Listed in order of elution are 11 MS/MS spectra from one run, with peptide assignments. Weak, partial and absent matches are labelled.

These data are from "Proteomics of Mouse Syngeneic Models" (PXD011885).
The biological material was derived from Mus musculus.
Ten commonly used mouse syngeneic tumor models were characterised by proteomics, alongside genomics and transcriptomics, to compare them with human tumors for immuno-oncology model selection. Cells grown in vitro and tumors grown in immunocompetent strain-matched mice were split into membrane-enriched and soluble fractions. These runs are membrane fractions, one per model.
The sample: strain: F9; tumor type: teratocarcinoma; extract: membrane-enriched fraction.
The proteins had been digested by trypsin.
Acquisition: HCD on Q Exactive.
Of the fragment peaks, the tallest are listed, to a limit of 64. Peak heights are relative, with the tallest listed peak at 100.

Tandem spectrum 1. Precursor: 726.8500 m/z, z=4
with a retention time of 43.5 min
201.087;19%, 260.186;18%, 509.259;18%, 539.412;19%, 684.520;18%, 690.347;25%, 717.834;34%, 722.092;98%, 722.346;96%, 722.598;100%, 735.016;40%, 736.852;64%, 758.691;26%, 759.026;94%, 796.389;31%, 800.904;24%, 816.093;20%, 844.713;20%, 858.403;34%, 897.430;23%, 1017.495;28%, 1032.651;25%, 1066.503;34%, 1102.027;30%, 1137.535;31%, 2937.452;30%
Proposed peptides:
1. QSAETIAASQNSDKPSRDPETPQSSGSK isolated at M+1	high
Protein: Cell division cycle-associated protein 3 (Cdca3, Q99M54) | Location: 156-183
Marked peaks: 722.60 = p-NH3++++ isotope, 722.09 = p-H2O++++, 722.35 = p-NH3++++, 759.03 = y22+++ isotope, 736.85 = y14++, 735.02 = y21+++, 858.40 = y16++, 1066.50 = y20++, 1137.54 = y22++, 796.39 = y23+++, 1102.03 = y21++, 1017.50 = y10, 758.69 = y22+++, 690.35 = y7, 800.90 = y15++, 201.09 = int(AE)

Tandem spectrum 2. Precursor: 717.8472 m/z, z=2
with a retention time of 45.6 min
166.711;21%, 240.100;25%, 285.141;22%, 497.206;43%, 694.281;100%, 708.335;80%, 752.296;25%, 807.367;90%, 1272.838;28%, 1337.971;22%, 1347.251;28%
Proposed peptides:
1. QQQELLGQDC[Carbamidomethyl]SK isolated at M+1	low
Marked peaks: 694.28 = y6, 807.37 = y7, 708.34 = p-H2O++, 497.21 = b4-NH3, 240.10 = b2-NH3

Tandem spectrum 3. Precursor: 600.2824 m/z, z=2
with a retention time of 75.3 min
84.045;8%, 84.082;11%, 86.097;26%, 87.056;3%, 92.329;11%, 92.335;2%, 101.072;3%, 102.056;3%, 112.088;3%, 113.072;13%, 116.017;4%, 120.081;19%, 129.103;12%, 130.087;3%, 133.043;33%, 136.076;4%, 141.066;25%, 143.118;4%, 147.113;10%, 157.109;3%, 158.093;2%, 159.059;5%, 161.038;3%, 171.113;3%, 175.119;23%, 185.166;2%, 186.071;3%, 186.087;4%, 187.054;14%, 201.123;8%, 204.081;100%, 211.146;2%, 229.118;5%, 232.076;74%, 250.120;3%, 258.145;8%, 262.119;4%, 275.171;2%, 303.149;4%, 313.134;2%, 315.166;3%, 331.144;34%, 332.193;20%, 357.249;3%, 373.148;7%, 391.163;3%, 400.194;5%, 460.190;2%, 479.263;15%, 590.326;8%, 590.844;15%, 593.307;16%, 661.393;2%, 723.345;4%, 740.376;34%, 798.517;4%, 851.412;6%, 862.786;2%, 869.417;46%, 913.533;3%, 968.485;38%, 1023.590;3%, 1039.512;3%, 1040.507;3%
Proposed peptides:
1. C[Carbamidomethyl]AVEFNFGQK	very high
Protein: Heterogeneous nuclear ribonucleoprotein U (Hnrnpu, Q8VEK3) | Location: 429-438 | Specificity: one end was not made by the enzyme
Marked peaks: 204.08 = a2, 232.08 = b2, 869.42 = y7, 968.49 = y8, 740.38 = y6, 331.14 = b3, 133.04 = a1, 332.19 = y3, 120.08 = F immonium, 593.31 = y5, 479.26 = y4, 129.10 = y1-H2O, 84.08 = K-NH3 immonium, 147.11 = y1, 258.15 = y2-NH3, 84.05 = E-H2O immonium, 201.12 = int(VE-CO), 851.41 = y7-H2O, 229.12 = int(VE), 262.12 = int(FN), 186.09 = int(GQ), 303.15 = a3, 143.12 = int(AV-CO), 723.35 = y6-NH3, 391.16 = int(EFN), 87.06 = N immonium, 171.11 = int(AV), 130.09 = y1-NH3, 315.17 = y3-NH3, 102.06 = E immonium, 101.07 = Q immonium, 158.09 = int(GQ-CO), 313.13 = b3-H2O, 275.17 = y2, 460.19 = b4

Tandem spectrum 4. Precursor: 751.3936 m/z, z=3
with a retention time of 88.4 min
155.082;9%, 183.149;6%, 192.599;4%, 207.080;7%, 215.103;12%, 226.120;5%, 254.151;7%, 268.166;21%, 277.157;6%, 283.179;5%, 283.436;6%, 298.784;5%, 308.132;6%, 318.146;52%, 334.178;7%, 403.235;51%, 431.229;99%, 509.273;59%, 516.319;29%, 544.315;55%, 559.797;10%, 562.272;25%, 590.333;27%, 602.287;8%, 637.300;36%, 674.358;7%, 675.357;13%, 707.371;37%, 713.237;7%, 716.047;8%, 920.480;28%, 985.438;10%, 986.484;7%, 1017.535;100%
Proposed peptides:
1. VDEPPPQAVSLTPGGVSSSALSR isolated at M+1	low
Marked peaks: 1017.54 = y11, 509.27 = y11++, 707.37 = y7, 920.48 = y10, 590.33 = int(PPPQAV), 215.10 = b2, 559.80 = y12++

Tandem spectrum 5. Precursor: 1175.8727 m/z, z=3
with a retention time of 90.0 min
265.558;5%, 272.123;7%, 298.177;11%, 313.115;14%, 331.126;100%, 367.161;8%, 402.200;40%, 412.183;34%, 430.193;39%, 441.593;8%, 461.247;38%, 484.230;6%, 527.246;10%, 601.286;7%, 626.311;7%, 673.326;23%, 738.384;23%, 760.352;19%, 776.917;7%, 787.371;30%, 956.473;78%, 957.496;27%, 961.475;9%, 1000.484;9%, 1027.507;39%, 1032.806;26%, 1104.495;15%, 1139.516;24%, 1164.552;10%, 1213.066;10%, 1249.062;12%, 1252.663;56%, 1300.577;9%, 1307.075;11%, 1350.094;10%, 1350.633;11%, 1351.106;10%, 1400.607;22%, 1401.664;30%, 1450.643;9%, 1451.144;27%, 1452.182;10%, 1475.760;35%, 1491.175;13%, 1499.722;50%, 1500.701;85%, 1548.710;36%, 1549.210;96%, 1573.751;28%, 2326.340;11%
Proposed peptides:
1. SAGDVPVTTSDAFATSGGMAEPGS[Phospho]PKAPVSPDSAQR	high
Protein: Undifferentiated embryonic cell transcription factor 1 (Utf1, Q6J1H4) | Location: 25-60
Marked peaks: 331.13 = b4, 1549.21 = y31++ isotope, 956.47 = y9, 1252.66 = y12, 1499.72 = y31-H3PO4++, 402.20 = a5, 430.19 = b5, 1027.51 = y10, 461.25 = y4, 1548.71 = y31++, 1475.76 = y15-H3PO4, 412.18 = b5-H2O, 787.37 = y15++, 1401.66 = y13-H2O, 1573.75 = y15, 1451.14 = y29++ isotope, 1139.52 = y23++, 673.33 = y6, 738.38 = y15-H3PO4++, 760.35 = y7, 313.12 = b4-H2O, 1491.18 = y30-H2O++, 298.18 = int(PVT), 1351.11 = y28-H3PO4++, 527.25 = b6, 1213.07 = y24++, 1450.64 = y29++, 626.31 = b7, 272.12 = int(GDV), 601.29 = int(PVTTSD)

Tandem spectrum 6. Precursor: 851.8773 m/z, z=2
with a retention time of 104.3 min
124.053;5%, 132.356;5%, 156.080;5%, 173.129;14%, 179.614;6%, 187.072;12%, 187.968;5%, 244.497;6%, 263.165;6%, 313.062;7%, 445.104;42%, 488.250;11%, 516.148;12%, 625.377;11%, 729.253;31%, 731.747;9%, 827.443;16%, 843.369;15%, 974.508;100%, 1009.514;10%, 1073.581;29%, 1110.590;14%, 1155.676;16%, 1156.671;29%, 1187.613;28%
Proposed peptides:
1. C[Pyro-carbamidomethyl]DGEANVFSDLHSLR	very low
Marked peaks: 974.51 = y8, 445.10 = b4, 729.25 = b7, 1073.58 = y9, 1187.61 = y10, 827.44 = y7, 843.37 = p-NH3++, 516.15 = b5, 187.07 = int(GE), 625.38 = y5

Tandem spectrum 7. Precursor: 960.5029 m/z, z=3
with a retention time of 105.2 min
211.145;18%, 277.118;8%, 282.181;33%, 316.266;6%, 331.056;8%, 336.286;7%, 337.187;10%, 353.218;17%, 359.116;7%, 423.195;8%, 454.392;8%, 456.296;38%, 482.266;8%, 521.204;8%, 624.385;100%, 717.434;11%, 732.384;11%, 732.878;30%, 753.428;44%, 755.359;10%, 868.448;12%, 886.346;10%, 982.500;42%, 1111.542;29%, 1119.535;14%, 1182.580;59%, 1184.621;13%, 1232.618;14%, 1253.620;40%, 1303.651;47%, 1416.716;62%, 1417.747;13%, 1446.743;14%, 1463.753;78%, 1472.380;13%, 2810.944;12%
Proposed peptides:
1. LAPAPAPVEQEAELPLAAENDEPAPALR	high
Protein: Undifferentiated embryonic cell transcription factor 1 (Utf1, Q6J1H4) | Location: 176-203 | Specificity: one end was not made by the enzyme
Marked peaks: 624.39 = y6, 1463.75 = y14, 1416.72 = b14, 1182.58 = y11, 1303.65 = b13, 753.43 = y7, 982.50 = y9, 1253.62 = y12, 456.30 = y4, 282.18 = b3, 1111.54 = y10, 211.15 = int(LP), 353.22 = b4, 1446.74 = y14-NH3, 868.45 = y8, 717.43 = b8, 732.38 = y14++, 337.19 = int(APAP), 482.27 = int(PLAAE)

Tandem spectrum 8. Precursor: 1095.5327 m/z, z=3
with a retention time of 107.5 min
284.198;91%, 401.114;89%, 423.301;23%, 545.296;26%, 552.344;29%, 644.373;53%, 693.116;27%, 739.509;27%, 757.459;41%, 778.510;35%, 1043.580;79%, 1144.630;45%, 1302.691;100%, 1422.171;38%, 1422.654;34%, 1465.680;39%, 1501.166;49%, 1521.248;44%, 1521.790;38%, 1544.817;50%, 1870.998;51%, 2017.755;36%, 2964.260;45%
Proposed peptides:
1. AVLASMDNENMHTPDIGGQGTTSQAIQDIIR isolated at M+1	very low
2. AVLASMDNEN[Deamidated]MHTPDIGGQGTTSQAIQDIIR	very low
3. AVLASMDN[Deamidated]ENMHTPDIGGQGTTSQAIQDIIR	very low
Marked peaks (best match): 1302.69 = y12, 284.20 = b3, 1043.58 = y9, 644.37 = y5, 1544.82 = y15, 1144.63 = y10, 757.46 = y6

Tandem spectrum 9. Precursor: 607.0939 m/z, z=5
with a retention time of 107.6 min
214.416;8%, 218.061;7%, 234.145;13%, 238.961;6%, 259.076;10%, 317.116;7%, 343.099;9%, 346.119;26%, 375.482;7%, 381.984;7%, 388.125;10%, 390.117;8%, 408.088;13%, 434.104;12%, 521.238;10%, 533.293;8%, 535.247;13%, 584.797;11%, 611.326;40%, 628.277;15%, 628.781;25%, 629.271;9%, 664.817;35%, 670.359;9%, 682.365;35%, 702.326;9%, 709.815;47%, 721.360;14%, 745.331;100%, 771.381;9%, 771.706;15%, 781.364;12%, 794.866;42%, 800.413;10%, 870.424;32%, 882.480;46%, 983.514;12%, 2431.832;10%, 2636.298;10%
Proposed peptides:
1. KGDESAAC[Carbamidomethyl]HLWYAVLC[Carbamidomethyl]GQLAEHEGISK isolated at M+2	high
Protein: Regulator of microtubule dynamics protein 3 (Rmdn3, Q3UJU9) | Location: 315-341
Marked peaks: 745.33 = b13++, 709.82 = b12++, 794.87 = b14++, 664.82 = y12++, 870.42 = y8, 346.12 = int(C[Carbamidomethyl]GQ), 628.78 = b11++ isotope, 628.28 = b11++, 721.36 = y13++, 234.15 = y2, 535.25 = b10++, 983.51 = y9, 584.80 = y11++, 670.36 = y6, 533.29 = y5, 218.06 = int(C[Carbamidomethyl]G)

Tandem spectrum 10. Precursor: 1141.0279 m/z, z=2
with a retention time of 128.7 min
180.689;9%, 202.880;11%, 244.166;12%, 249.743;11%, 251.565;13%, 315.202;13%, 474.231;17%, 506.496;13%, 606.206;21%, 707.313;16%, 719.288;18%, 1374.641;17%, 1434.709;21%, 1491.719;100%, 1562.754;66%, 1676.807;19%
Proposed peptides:
1. LDC[Carbamidomethyl]C[Carbamidomethyl]GIAGPLEQFISDTC[Carbamidomethyl]PK	high
Protein: CD9 antigen (Cd9, P40240) | Location: 148-167 | Specificity: one end was not made by the enzyme
Marked peaks: 1491.72 = y13, 1562.75 = y14, 606.21 = b5, 1434.71 = y12, 719.29 = b6, 707.31 = y6, 244.17 = y2

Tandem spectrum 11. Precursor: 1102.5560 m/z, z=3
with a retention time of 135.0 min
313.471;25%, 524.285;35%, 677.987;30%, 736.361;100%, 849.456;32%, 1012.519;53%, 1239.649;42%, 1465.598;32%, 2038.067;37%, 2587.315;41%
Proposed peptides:
1. IDAMTPTLGSSNNQLSSSFLQVYIPDYSVR isolated at M+2	low
Marked peaks: 736.36 = y6, 1012.52 = y8, 1239.65 = y10, 524.29 = y4, 849.46 = y7